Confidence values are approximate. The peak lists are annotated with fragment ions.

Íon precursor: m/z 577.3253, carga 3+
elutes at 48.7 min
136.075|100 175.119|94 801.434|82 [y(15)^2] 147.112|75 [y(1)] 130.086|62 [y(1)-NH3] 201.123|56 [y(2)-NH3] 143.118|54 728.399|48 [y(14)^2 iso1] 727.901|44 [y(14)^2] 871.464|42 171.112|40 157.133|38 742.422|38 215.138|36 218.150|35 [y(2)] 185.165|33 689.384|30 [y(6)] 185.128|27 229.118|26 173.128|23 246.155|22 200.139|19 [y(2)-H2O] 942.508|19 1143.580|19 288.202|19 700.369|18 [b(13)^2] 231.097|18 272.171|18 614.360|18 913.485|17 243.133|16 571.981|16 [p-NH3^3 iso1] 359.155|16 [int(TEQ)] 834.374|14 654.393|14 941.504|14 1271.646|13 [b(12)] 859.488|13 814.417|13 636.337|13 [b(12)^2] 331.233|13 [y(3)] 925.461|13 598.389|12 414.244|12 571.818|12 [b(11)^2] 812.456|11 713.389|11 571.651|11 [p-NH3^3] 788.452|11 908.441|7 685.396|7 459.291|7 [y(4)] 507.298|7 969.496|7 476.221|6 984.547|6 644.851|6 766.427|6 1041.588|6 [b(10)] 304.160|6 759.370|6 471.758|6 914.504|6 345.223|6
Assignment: QFGDKLPAAITEQLAK
How sure: 0.99
Monoisotopic mass: 1728.9410 Da
Measured neutral mass: 1728.954 Da

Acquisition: Experimental condition: organism: Homo sapiens (ancient); material: dental calculus; extract: demineralized, SP3 protein extraction. Proteins were subjected to digestion with trypsin. The mass spectrometer used for acquisition was Q Exactive.